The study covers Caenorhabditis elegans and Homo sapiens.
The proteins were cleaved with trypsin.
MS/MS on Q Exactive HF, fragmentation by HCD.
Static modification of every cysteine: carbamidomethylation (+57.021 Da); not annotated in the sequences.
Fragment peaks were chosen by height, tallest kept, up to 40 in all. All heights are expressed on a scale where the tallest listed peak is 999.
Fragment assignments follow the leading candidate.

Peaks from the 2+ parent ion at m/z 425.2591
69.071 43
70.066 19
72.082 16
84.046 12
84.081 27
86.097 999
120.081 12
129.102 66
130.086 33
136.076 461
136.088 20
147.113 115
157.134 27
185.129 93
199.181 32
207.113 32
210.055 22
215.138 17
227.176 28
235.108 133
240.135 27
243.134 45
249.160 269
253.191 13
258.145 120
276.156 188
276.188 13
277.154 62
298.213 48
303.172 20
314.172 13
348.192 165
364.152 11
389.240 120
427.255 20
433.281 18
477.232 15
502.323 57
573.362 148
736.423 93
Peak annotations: immonium E-H2O 84.046, immonium K-NH3 84.081, immonium L/I 86.097, y1-H2O 129.102, y1-NH3 130.086, immonium Y 136.076, y1 147.113, int AL-CO 157.134, int AL 185.129, int LI-CO 199.181, int YA-CO 207.113, int IE-CO 215.138, int LI 227.176, int YA 235.108, int IE 243.134, a2 249.160, y2-H2O 258.145, y2 276.156, b2 277.154, int ALI 298.213, b3 348.192, y3 389.240, int ALIE 427.255, y4 502.323, y5 573.362, y6 736.423
Suggested sequence: IYALIEK (99%)
Modifications: none
Molecular formula: C41H68N8O11
Calculated mass: 848.5008 Da
Bonds covered: 6 of 6
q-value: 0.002
Residues the ladder does not order: none